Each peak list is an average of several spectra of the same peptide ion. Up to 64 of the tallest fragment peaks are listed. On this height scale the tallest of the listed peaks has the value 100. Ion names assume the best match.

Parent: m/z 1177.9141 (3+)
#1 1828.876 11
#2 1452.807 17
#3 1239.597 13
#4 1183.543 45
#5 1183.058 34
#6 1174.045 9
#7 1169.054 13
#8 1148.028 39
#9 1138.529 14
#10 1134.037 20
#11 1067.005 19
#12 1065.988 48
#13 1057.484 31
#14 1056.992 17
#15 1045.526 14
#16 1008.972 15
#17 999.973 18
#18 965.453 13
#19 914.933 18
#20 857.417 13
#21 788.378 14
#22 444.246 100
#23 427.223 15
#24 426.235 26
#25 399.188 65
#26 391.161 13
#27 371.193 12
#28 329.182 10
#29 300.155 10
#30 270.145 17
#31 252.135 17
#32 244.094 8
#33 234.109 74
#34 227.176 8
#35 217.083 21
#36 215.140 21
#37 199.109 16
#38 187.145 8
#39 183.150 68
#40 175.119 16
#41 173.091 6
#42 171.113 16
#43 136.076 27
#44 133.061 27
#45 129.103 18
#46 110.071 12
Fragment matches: 444.25 = y4, 234.11 = y2, 399.19 = PTAE internal, 1065.99 = b19++, 1183.54 = b21++ iso1, 1183.06 = b21++, 1057.48 = b19-NH3++, 136.08 = immonium Y, 133.06 = y1, 426.24 = y4-H2O, 215.14 = LT internal, 217.08 = y2-NH3, 914.93 = b16++, 999.97 = b18-H2O++, 252.14 = PTA-H2O internal, 1056.99 = b19-H2O++, 270.15 = PTA internal, 171.11 = PT-CO internal, 199.11 = PT internal, 427.22 = y4-NH3, 1008.97 = b18++, 788.38 = b7, 1045.53 = b9, 1138.53 = b20-H2O++, 391.16 = b4, 857.42 = b15++, 1239.60 = b22++, 965.45 = b17++, 110.07 = immonium H, 1828.88 = b16, 300.16 = AEV internal, 329.18 = y3-H2O, 1174.05 = b21-H2O++, 227.18 = LI internal, 187.15 = LT-CO internal, 244.09 = AGD internal, 173.09 = TA internal
Sequence: FAGDLFHTRPLEEEADTSNYALIPTAEVPLTN (prob. 90%)
PTMs: none | Formula: C158H239N39O53 | Monoisotopic mass: 3530.7205 Da | Explained intensity: 79% | Source protein: Serine--tRNA ligase (serS, P0A8L1) | Location: 213-244 | Species: Escherichia coli

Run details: Taxon: Escherichia coli. Fragmented using HCD.